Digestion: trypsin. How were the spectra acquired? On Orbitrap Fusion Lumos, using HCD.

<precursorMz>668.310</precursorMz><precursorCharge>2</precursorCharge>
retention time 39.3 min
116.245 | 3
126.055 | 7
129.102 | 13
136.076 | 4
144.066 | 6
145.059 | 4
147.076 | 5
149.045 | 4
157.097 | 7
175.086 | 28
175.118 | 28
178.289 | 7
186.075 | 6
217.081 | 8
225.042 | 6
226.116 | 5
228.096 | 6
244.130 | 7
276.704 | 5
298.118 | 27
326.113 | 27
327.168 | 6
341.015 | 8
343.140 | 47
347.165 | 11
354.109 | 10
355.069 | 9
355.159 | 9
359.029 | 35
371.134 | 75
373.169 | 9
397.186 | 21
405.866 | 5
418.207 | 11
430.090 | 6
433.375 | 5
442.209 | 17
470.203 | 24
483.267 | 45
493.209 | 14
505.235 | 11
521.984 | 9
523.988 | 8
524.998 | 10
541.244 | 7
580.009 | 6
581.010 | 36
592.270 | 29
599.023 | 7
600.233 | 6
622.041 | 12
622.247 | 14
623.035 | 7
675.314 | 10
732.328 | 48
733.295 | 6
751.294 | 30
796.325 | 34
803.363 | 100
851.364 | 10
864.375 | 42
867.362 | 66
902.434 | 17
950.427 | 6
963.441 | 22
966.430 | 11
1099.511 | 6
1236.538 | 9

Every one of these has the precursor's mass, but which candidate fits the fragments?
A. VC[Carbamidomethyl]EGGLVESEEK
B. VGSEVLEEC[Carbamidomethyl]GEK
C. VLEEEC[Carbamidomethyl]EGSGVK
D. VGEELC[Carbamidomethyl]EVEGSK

Answer: B, VGSEVLEEC[Carbamidomethyl]GEK. Matched b and y ions per candidate: 1 for A, 9 for B, 1 for C and 2 for D.

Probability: 0.99
Matched peaks:
a2	129.102
b2	157.097
b3-18	226.116
b3	244.130
b4-18	355.159
b4	373.169
y4	493.209
y5	622.247
y6	751.294
y7	864.375
y8	963.441
y11	1236.538